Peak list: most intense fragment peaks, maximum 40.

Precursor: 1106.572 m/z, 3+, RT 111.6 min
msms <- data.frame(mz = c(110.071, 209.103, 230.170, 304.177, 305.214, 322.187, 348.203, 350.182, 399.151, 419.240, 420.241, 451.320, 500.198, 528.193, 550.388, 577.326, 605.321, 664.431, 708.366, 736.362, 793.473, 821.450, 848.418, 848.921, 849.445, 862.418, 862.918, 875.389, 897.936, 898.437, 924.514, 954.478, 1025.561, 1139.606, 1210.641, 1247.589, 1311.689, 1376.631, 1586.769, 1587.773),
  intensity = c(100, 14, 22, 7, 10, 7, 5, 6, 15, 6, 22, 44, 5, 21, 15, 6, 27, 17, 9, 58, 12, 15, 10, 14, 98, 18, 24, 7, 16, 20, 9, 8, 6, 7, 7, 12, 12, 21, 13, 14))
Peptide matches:
- [TMTpro]-DGQMLPGEDEPLHALVTANTMENVK[TMTpro]	0.99
Bonds covered: 19 of 24
From protein: Splicing factor 1 (SF1, Q15637)
Residues: 192-216
Observed mass: 3316.694 Da
Order not shown by the fragments: G2-Q3, P6-D9, P11-L12
Annotated peaks: 110.071: Imm-H | 209.103: int(HA) | 305.214: cleaved tag | 322.187: int(LHA) | 348.203: int(PLH) | 399.151: int(PGED) | 419.240: int(PLHA) | 420.241: b1 | 451.320: y1 | 528.193: int(PGEDE) | 550.388: y2 | 577.326: a3 | 605.321: b3 | 664.431: y3 | 708.366: a4 | 736.362: b4 | 793.473: y4 | 821.450: a5 | 849.445: b5 | 862.418: b13²⁺ | 862.918: b13²⁺ M+1 | 897.936: b14²⁺ | 898.437: b14²⁺ M+1 | 924.514: y5 | 954.478: b15²⁺ | 1025.561: y6 | 1139.606: y7 | 1210.641: y8 | 1247.589: b9 | 1311.689: y9 | 1376.631: b10 | 1586.769: b12 | 1587.773: b12 M+1

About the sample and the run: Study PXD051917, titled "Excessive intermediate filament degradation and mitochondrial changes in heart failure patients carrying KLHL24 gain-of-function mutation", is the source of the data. organism=Homo sapiens. For digestion, trypsin was used. Note that the data were acquired on Orbitrap Exploris 480 with HCD fragmentation.